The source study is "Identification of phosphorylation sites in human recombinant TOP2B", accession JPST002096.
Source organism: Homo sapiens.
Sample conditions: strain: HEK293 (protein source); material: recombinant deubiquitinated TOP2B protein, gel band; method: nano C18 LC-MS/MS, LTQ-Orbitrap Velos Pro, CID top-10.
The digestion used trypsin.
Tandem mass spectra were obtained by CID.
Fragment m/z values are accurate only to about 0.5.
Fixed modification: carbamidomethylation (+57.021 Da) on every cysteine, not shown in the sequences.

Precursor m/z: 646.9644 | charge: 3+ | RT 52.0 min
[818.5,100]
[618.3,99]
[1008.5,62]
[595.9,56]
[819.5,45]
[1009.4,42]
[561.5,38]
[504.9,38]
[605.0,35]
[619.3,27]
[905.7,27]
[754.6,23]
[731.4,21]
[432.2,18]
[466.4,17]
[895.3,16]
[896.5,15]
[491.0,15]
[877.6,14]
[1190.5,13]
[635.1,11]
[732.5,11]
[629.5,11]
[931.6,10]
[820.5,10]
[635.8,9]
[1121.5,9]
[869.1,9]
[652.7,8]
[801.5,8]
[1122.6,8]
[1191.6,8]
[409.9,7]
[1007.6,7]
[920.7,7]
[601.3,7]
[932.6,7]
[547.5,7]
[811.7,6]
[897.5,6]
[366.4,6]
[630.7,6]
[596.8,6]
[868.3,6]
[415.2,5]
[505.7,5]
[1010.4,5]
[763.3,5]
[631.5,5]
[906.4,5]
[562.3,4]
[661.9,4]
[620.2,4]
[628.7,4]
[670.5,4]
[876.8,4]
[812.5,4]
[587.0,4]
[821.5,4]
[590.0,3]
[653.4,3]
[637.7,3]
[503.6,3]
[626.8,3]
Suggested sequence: VSIDPESNIISIWNNGK plus an iron(III) ion in place of three protons (+52.911 Da), site not determined - 0.90
Protein: DNA topoisomerase 2-beta (TOP2B, Q02880)
Peak annotations: y7 = 818.5, y5 = 618.3, b9 = 1008.5, b11-H2O 2+ = 595.9, y7 13C = 819.5, b9 13C = 1009.4, b10 2+ = 561.5, b9 2+ = 504.9, b11 2+ = 605.0, y5 13C = 619.3, b13 2+ = 754.6, y6 = 731.4, y4 = 432.2, y8 2+ = 466.4, b8 = 895.3, b11-H2O = 1190.5, y6 13C = 732.5, y8 = 931.6, b10 = 1121.5, y7-NH3 = 801.5, b10 13C = 1122.6, y7 2+ = 409.9, y16 2+ = 920.7, y5-NH3 = 601.3, y8 13C = 932.6, y6 2+ = 366.4, b7-H2O = 763.3